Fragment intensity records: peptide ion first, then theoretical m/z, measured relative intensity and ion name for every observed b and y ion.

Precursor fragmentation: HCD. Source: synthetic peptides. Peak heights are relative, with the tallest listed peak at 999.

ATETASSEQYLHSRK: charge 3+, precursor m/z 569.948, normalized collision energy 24
<peak mz="147.113" i="54"/> "y1"
<peak mz="173.092" i="289"/> "b2"
<peak mz="302.135" i="41"/> "b3"
<peak mz="403.182" i="53"/> "b4"
<peak mz="474.219" i="57"/> "b5"
<peak mz="574.296" i="126"/> "y9 2+"
<peak mz="617.812" i="443"/> "y10 2+"
<peak mz="653.331" i="360"/> "y11 2+"
<peak mz="703.315" i="51"/> "b13 2+"
<peak mz="703.855" i="594"/> "y12 2+"
<peak mz="768.376" i="999"/> "y13 2+"
<peak mz="818.900" i="53"/> "y14 2+"

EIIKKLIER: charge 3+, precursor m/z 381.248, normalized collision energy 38
<peak mz="175.119" i="999"/> "y1"
<peak mz="243.134" i="77"/> "b2"
<peak mz="304.162" i="271"/> "y2"
<peak mz="393.763" i="84"/> "y6 2+"
<peak mz="417.246" i="416"/> "y3"
<peak mz="530.330" i="513"/> "y4"
<peak mz="658.425" i="541"/> "y5"
<peak mz="786.520" i="89"/> "y6"

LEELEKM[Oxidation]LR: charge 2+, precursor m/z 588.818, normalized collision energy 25
<peak mz="175.119" i="121"/> "y1"
<peak mz="243.134" i="660"/> "b2"
<peak mz="288.203" i="75"/> "y2"
<peak mz="372.177" i="452"/> "b3"
<peak mz="403.234" i="91"/> "y6 2+"
<peak mz="435.238" i="140"/> "y3"
<peak mz="467.755" i="999"/> "y7 2+"
<peak mz="485.261" i="105"/> "b4"
<peak mz="532.276" i="511"/> "y8 2+"
<peak mz="563.333" i="399"/> "y4"
<peak mz="614.303" i="78"/> "b5"
<peak mz="692.376" i="412"/> "y5"
<peak mz="742.398" i="16"/> "b6"
<peak mz="805.460" i="322"/> "y6"
<peak mz="889.434" i="19"/> "b7"
<peak mz="934.503" i="448"/> "y7"
<peak mz="1002.518" i="24"/> "b8"
<peak mz="1063.545" i="52"/> "y8"

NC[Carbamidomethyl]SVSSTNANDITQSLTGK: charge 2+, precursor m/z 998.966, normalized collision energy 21
<peak mz="147.113" i="41"/> "y1"
<peak mz="204.134" i="229"/> "y2"
<peak mz="275.081" i="628"/> "b2"
<peak mz="305.182" i="441"/> "y3"
<peak mz="362.113" i="220"/> "b3"
<peak mz="418.266" i="136"/> "y4"
<peak mz="461.181" i="273"/> "b4"
<peak mz="505.298" i="365"/> "y5"
<peak mz="548.213" i="245"/> "b5"
<peak mz="633.357" i="148"/> "y6"
<peak mz="635.245" i="55"/> "b6"
<peak mz="734.404" i="465"/> "y7"
<peak mz="736.293" i="50"/> "b7"
<peak mz="847.488" i="143"/> "y8"
<peak mz="850.336" i="100"/> "b8"
<peak mz="861.929" i="189"/> "y17 2+"
<peak mz="921.373" i="208"/> "b9"
<peak mz="941.944" i="104"/> "y18 2+"
<peak mz="962.515" i="145"/> "y9"
<peak mz="1035.416" i="63"/> "b10"
<peak mz="1076.558" i="304"/> "y10"
<peak mz="1147.595" i="306"/> "y11"
<peak mz="1150.443" i="86"/> "b11"
<peak mz="1261.638" i="388"/> "y12"
<peak mz="1263.527" i="130"/> "b12"
<peak mz="1362.686" i="295"/> "y13"
<peak mz="1364.575" i="65"/> "b13"
<peak mz="1449.718" i="416"/> "y14"
<peak mz="1492.633" i="88"/> "b14"
<peak mz="1536.750" i="999"/> "y15"
<peak mz="1579.665" i="44"/> "b15"
<peak mz="1635.818" i="176"/> "y16"
<peak mz="1722.850" i="202"/> "y17"
<peak mz="1793.797" i="84"/> "b17"

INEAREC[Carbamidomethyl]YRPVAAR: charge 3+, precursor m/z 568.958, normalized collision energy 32
<peak mz="175.119" i="718"/> "y1"
<peak mz="228.134" i="239"/> "b2"
<peak mz="257.161" i="146"/> "y5 2+"
<peak mz="357.177" i="107"/> "b3"
<peak mz="357.182" i="107"/> "b6 2+"
<peak mz="416.743" i="92"/> "y7 2+"
<peak mz="496.758" i="511"/> "y8 2+"
<peak mz="513.314" i="999"/> "y5"
<peak mz="561.280" i="168"/> "y9 2+"
<peak mz="584.315" i="77"/> "b5"
<peak mz="596.780" i="801"/> "b9 2+"
<peak mz="694.841" i="84"/> "b11 2+"
<peak mz="713.358" i="178"/> "b6"
<peak mz="730.359" i="304"/> "b12 2+"
<peak mz="765.878" i="726"/> "b13 2+"

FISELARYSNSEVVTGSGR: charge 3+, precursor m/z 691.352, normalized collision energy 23
<peak mz="232.140" i="16"/> "y2"
<peak mz="261.160" i="244"/> "b2"
<peak mz="288.659" i="22"/> "y6 2+"
<peak mz="319.172" i="16"/> "y3"
<peak mz="338.193" i="15"/> "y7 2+"
<peak mz="348.192" i="50"/> "b3"
<peak mz="376.194" i="202"/> "y4"
<peak mz="477.234" i="368"/> "b4"
<peak mz="477.242" i="368"/> "y5"
<peak mz="576.310" i="454"/> "y6"
<peak mz="590.318" i="21"/> "b5"
<peak mz="634.817" i="63"/> "b11 2+"
<peak mz="675.378" i="228"/> "y7"
<peak mz="699.338" i="185"/> "b12 2+"
<peak mz="706.350" i="60"/> "y13 2+"
<peak mz="741.868" i="133"/> "y14 2+"
<peak mz="748.873" i="181"/> "b13 2+"
<peak mz="798.407" i="105"/> "b14 2+"
<peak mz="798.410" i="105"/> "y15 2+"
<peak mz="804.421" i="55"/> "y8"
<peak mz="817.457" i="18"/> "b7"
<peak mz="848.931" i="30"/> "b15 2+"
<peak mz="862.932" i="80"/> "y16 2+"
<peak mz="891.453" i="52"/> "y9"
<peak mz="906.448" i="999"/> "y17 2+"
<peak mz="962.990" i="71"/> "y18 2+"
<peak mz="980.520" i="22"/> "b8"
<peak mz="1397.670" i="56"/> "b12"
<peak mz="1496.738" i="18"/> "b13"

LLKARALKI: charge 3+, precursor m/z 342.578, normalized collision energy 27
<peak mz="132.102" i="151"/> "y1"
<peak mz="227.175" i="83"/> "b2"
<peak mz="260.197" i="103"/> "y2"
<peak mz="336.232" i="88"/> "y6 2+"
<peak mz="400.279" i="999"/> "y7 2+"
<peak mz="447.816" i="109"/> "b8 2+"
<peak mz="456.821" i="868"/> "y8 2+"
<peak mz="600.419" i="35"/> "y5"
<peak mz="653.446" i="217"/> "b6"
<peak mz="671.456" i="421"/> "y6"
<peak mz="766.530" i="47"/> "b7"
<peak mz="799.551" i="228"/> "y7"

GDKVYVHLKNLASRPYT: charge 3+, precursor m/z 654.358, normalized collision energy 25
<peak mz="120.066" i="112"/> "y1"
<peak mz="173.056" i="28"/> "b2"
<peak mz="301.151" i="156"/> "b3"
<peak mz="380.182" i="82"/> "y3"
<peak mz="400.219" i="469"/> "b4"
<peak mz="456.751" i="88"/> "b8 2+"
<peak mz="520.798" i="450"/> "b9 2+"
<peak mz="525.291" i="200"/> "y9 2+"
<peak mz="536.283" i="37"/> "y4"
<peak mz="563.282" i="84"/> "b5"
<peak mz="577.819" i="123"/> "b10 2+"
<peak mz="581.833" i="112"/> "y10 2+"
<peak mz="623.315" i="221"/> "y5"
<peak mz="634.362" i="319"/> "b11 2+"
<peak mz="650.362" i="337"/> "y11 2+"
<peak mz="662.351" i="94"/> "b6"
<peak mz="669.880" i="167"/> "b12 2+"
<peak mz="694.352" i="368"/> "y6"
<peak mz="699.896" i="219"/> "y12 2+"
<peak mz="781.428" i="999"/> "y13 2+"
<peak mz="791.447" i="66"/> "b14 2+"
<peak mz="799.410" i="131"/> "b7"
<peak mz="807.436" i="195"/> "y7"
<peak mz="830.962" i="716"/> "y14 2+"
<peak mz="895.010" i="36"/> "y15 2+"
<peak mz="912.494" i="123"/> "b8"
<peak mz="921.479" i="548"/> "y8"
<peak mz="1049.574" i="157"/> "y9"
<peak mz="1162.658" i="36"/> "y10"